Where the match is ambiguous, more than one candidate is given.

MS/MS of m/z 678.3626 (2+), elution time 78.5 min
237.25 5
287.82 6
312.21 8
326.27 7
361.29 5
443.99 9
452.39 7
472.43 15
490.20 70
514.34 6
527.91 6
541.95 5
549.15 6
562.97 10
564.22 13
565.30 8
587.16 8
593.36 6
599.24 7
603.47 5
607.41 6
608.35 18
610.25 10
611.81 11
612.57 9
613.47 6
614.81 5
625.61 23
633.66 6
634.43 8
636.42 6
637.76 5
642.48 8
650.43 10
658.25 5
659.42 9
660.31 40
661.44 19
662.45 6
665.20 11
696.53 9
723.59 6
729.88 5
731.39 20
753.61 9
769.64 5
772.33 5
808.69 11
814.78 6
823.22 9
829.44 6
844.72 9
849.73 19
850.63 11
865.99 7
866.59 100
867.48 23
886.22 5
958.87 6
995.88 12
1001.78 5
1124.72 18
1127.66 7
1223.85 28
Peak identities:
361.29,y3+ +EVN
490.20,y4+ +E
603.47,y5+ +I
660.31,y6+ +G
731.39,y7+ +A
844.72,y8+ +I
625.61,b6+
696.53,b7+ +A
753.61,b8+ +G
866.59,b9+ +I
995.88,b10+ +E
1124.72,b11+ +E
1223.85,b12+ +V
472.43,y4-H2O+
642.48,y6-H2O+
607.41,b6-H2O+
608.35,b6-NH3+
849.73,b9-NH3+
661.44,y6+ isotope
850.63,b9-NH3+ isotope
867.48,b9+ isotope
Leading candidate: LAVNNIAGIEEVN, probability 0.99
Formula: C58H98N16O21
Monoisotopic mass: 1354.7092 Da
Error: +1.0 ppm
Matched intensity: 61%
Bond coverage: 8 of 12
Protein's organism: Homo sapiens
Residues whose order the peaks leave open: L1-N5

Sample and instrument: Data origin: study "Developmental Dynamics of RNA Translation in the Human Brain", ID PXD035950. Origin (species): Homo sapiens. Sample details: material: cerebral cortex; time: prenatal. Proteins were cut into peptides with trypsin. The fragmentation method was CID, and the measurements were made on LTQ Orbitrap Velos. Fragment tolerance: 0.5 m/z.